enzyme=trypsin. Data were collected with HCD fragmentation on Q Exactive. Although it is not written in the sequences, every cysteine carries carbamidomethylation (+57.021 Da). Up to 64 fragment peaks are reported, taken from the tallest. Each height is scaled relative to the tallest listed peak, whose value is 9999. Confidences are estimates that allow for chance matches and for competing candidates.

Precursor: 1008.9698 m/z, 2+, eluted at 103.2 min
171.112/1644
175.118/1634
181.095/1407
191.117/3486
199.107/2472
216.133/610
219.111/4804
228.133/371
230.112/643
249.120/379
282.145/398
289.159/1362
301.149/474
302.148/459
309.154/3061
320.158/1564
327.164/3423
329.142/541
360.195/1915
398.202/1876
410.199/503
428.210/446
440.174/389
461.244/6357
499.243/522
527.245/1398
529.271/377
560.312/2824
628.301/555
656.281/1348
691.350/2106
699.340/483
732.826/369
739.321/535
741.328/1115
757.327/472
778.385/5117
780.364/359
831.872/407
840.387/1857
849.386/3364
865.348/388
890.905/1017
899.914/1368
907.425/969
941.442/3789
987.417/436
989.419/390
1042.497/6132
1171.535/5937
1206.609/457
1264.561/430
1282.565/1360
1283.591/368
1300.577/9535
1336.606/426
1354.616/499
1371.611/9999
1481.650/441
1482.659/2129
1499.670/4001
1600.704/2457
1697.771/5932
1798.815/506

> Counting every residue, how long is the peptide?
18 amino acid residues.

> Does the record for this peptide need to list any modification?
None.

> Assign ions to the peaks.
175.118 (y1 +R), 289.159 (y2 +N), 360.195 (y3 +A), 461.244 (y4 +T), 560.312 (y5 +V), 691.350 (y6 +M), 778.385 (y7 +S), 941.442 (y8 +Y), 1042.497 (y9 +T), 1171.535 (y10 +E), 1300.577 (y11 +E), 1371.611 (y12 +A), 1499.670 (y13 +Q), 1600.704 (y14 +T), 1697.771 (y15 +P), 849.386 (y15^2+), 1798.815 (y16 +T), 899.914 (y16^2+), 219.111 (b2 +AF), 320.158 (b3 +T), 1282.565 (y11-18), 1481.650 (y13-18), 741.328 (y13-18^2+), 840.387 (y15-18^2+), 890.905 (y16-18^2+), 302.148 (b3-18), 628.301 (b6-18), 699.340 (b7-18), 191.117 (a2), 171.112 (internal TP-28), 181.095 (internal TP-18), 199.107 (internal TP), 230.112 (internal TQ), 249.120 (internal FT), 301.149 (internal TQA), 309.154 (internal PTQ-18), 327.164 (internal PTQ), 329.142 (internal QAE), 398.202 (internal PTQA), 428.210 (internal TPTQ), 527.245 (internal PTQAE), 656.281 (internal PTQAEE)

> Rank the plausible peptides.
- AFTPTQAEETYSMVTANR: 99%

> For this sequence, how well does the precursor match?
Against the calculated m/z of 1008.9702, the error is -0.4 ppm.

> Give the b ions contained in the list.
b2 and b3.